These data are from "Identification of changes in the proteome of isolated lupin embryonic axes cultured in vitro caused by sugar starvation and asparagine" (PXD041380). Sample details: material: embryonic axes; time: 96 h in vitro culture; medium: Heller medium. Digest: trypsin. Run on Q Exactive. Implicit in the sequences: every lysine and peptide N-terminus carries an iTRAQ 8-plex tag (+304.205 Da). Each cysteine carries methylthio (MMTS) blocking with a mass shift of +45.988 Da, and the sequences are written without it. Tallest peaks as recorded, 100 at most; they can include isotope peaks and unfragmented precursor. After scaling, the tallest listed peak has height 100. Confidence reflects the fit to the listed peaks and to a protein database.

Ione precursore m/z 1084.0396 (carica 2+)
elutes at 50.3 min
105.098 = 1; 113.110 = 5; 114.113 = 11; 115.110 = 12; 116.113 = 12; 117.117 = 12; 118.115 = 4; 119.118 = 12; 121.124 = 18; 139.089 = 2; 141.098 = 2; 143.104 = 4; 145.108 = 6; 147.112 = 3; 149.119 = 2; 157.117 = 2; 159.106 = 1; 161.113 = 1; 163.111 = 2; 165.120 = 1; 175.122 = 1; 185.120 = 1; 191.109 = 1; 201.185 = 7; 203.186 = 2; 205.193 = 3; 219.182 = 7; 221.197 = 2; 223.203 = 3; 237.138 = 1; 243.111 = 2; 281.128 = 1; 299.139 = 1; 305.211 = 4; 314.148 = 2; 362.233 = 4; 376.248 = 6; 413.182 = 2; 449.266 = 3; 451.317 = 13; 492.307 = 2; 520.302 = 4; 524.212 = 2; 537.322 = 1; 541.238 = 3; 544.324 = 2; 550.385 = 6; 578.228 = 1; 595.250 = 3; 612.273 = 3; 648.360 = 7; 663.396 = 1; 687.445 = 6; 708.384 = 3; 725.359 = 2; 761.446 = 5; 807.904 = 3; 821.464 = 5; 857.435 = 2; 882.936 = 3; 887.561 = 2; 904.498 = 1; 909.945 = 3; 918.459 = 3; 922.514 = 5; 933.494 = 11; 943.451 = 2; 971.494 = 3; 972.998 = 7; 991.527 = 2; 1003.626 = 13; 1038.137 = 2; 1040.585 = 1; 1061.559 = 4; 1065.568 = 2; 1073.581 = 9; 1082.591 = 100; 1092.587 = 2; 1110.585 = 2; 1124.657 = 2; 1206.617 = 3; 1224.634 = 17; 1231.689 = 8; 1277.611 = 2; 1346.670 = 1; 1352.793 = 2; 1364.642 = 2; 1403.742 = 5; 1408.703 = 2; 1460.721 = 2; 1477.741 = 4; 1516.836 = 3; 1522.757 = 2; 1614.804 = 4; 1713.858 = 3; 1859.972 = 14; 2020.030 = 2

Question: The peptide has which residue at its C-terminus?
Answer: Glutamate, E.

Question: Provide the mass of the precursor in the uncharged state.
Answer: A neutral mass of 2166.065 Da follows from (m/z − 1.00728) × 2.

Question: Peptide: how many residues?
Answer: A total of 19 residues.

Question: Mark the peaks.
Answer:
943.451	y9
376.248	b1
708.384	b5
821.464	b6
922.514	b7
1110.585	b9
1224.634	b10
1408.703	b12
1522.757	b13
2020.030	b18
904.498	b7-H2O
991.527	b8-H2O
1092.587	b9-H2O
1206.617	b10-H2O
1082.591	a9
305.211	whole tag
113.110	reporter
114.113	reporter
115.110	reporter
116.113	reporter
117.117	reporter
118.115	reporter
119.118	reporter

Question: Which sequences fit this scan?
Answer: ATGSSITSTNPSNNQAIAE - 0.99

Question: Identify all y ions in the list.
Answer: y9.

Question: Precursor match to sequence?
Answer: From the calculated m/z, 1084.0426, an error of -2.8 ppm follows.

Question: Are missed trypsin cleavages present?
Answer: None present.